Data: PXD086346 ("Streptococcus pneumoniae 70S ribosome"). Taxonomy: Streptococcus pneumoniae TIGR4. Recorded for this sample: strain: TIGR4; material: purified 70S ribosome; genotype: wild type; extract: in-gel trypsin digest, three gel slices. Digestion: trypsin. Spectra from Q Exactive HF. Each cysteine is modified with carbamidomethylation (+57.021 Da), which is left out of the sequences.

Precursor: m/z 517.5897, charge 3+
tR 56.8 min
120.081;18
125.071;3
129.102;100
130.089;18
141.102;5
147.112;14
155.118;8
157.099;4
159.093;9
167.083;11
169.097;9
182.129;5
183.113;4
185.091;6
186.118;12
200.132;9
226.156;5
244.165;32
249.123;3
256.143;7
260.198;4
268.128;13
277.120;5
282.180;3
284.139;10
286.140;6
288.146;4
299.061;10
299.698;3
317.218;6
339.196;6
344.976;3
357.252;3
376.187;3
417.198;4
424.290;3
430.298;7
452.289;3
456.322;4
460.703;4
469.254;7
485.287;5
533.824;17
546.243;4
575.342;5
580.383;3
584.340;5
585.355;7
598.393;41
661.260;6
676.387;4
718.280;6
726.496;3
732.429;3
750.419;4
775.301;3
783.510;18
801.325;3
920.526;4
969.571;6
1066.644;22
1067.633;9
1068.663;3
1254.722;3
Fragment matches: 147.112: y1 +K, 244.165: y2 +P, 357.252: y3 +L, 456.322: y4 +V, 585.355: y5 +E, 732.429: y6 +F, 288.146: b2 +RM, 417.198: b3 +E, 546.243: b4 +E, 661.260: b5 +D, 718.280: b6 +G, 129.102: y1-H2O, 130.089: y1-NH3, 226.156: y2-H2O, 801.325: b7-H2O, 376.187: int. FEV, 120.081: imm. F
Assignment: RMEEDGTFEVLPK, probability 99%
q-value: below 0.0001; Protein: Small ribosomal subunit protein uS2 (rpsB, Q97N56); Neutral mass: 1549.747 Da; Residues whose order the peaks leave open: R1-M2
Likely co-fragmented peptide: KAPSTPWGKPALGLK (3+), giving 260.198: y2, 317.218: y3, 598.393: y6, 783.510: y8, 1066.644: y10, 1254.722: y12